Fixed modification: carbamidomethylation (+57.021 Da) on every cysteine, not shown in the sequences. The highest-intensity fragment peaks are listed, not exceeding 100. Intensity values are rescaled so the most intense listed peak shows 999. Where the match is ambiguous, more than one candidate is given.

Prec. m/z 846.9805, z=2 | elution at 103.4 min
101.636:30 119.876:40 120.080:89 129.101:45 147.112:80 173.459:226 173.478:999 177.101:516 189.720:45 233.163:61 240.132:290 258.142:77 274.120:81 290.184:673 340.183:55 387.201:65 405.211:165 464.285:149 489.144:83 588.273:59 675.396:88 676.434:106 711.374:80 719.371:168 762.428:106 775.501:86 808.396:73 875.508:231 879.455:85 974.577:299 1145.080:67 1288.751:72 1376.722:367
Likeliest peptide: [+43.0058]-TLFSNIVLSGGSTLLK (0.40); anything else (0.60)
Observed mass: 1691.946 Da
Fragment annotation: {"120.08": "imm F", "129.10": "y1-H2O", "147.11": "y1", "240.13": "b2-H2O", "258.14": "b2", "387.20": "b3-H2O", "405.21": "b3", "588.27": "b5-H2O", "675.40": "y7", "719.37": "b6", "762.43": "y8", "875.51": "y9", "974.58": "y10", "1288.75": "y13"}

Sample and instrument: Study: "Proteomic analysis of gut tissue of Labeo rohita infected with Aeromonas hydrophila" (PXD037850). organism=Labeo rohita. SDS lysis, FASP trypsin digestion, C18 tip cleanup; 1 ug peptides on Easy-nLC 1200 with Orbitrap Fusion, 120 min gradient, DDA, label-free quantification. The sample: material: intestine tissue; treatment: vehicle (PBS injection); time: 48 hours post infection. For digestion, trypsin was used. Mass spectrometer: Orbitrap Fusion. Fragmentation method: HCD.